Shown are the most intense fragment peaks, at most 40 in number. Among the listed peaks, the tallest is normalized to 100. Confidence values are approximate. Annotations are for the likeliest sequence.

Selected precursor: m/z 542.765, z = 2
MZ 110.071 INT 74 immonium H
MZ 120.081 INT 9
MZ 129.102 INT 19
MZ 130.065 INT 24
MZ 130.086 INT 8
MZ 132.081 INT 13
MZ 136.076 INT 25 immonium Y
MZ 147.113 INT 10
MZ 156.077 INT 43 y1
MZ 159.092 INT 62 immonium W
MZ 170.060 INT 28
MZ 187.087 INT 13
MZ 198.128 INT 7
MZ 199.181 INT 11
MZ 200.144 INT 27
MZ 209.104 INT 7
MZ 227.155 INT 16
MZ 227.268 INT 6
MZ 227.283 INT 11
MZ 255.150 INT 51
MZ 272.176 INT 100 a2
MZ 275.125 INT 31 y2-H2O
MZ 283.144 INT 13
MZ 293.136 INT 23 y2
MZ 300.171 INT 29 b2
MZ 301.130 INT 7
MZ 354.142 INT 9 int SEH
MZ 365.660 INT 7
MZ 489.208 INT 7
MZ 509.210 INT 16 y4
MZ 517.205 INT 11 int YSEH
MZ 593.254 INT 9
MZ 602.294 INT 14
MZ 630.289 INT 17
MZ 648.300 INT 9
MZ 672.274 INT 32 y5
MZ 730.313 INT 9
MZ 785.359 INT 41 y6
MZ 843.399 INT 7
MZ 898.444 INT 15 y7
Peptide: WLLYSEHH, near certain, 99%
Formula: C52H69N13O13
Measured neutral mass: 1083.515 Da
Termini: one end was not made by the enzyme
Residues the ladder does not order: S5-E6

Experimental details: The digesting enzyme was trypsin. Fragmented using HCD.